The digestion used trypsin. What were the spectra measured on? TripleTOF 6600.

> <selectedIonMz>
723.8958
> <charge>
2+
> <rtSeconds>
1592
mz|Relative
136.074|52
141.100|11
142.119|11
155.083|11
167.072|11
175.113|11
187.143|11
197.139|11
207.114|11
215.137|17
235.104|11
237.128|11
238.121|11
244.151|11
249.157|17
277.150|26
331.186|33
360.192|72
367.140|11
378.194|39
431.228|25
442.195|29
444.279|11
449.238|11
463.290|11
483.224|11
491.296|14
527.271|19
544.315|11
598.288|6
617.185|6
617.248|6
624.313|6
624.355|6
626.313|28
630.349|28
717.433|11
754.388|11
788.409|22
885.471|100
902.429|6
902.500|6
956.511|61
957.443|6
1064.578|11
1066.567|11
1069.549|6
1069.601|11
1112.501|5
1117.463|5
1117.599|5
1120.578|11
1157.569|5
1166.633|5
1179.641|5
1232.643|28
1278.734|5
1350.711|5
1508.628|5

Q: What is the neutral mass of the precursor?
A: 1445.777 Da, which is the difference m/z − 1.00728 multiplied by 2.

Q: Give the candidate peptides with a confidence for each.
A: ITYLAPSAGELPSK (very strong, 99%)

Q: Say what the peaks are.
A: 136.074 = immonium Y | 187.143 = a2 | 215.137 = b2 | 360.192 = b3-18 | 442.195 = int PSAGE | 444.279 = y4 | 449.238 = int TYLA | 463.290 = a4 | 491.296 = b4 | 544.315 = b5-18 | 630.349 = y6 | 788.409 = y8 | 885.471 = y9 | 956.511 = y10 | 1069.601 = y11 | 1232.643 = y12